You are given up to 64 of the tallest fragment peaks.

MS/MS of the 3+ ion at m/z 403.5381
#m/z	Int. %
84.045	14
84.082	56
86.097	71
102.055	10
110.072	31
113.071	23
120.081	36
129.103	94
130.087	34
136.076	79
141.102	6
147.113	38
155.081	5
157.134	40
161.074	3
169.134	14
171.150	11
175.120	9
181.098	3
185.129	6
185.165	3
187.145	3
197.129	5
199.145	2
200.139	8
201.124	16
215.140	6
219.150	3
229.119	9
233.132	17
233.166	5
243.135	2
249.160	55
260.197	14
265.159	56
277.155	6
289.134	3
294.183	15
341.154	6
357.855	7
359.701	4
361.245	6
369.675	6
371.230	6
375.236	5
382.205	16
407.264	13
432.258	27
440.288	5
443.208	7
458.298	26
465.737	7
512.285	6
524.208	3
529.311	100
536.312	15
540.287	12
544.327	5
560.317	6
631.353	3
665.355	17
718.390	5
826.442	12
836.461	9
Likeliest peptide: M(ox)LETSSHFLK, 99%
Mods: oxidation on M1
Molecular formula: C53H85N13O17S
Theoretical neutral mass: 1207.5907 Da
Precursor mass error: +1.5 ppm
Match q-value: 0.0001
Measured neutral mass: 1207.592 Da
Residues the ladder does not order: M1-T4
Assigned peaks: y1 +K at 147.113 | y2 +L at 260.197 | y3 +F at 407.264 | y4 +H at 544.327 | y5 +S at 631.353 | y6 +S at 718.390 | y6++ at 359.701 | y1-H2O at 129.103 | y1-NH3 at 130.087 | y8-H2O++ at 465.737 | b2-CH4SO at 197.129 | a2 at 233.132 | p-CH4SO+++ at 382.205 | immonium E-H2O at 84.045 | immonium K-NH3 at 84.082 | immonium L/I at 86.097 | immonium E at 102.055 | immonium H at 110.072 | immonium F at 120.081

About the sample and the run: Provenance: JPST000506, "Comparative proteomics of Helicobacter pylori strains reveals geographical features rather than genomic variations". Sample details: organism: Helicobacter pylori. The proteins underwent trypsin digestion.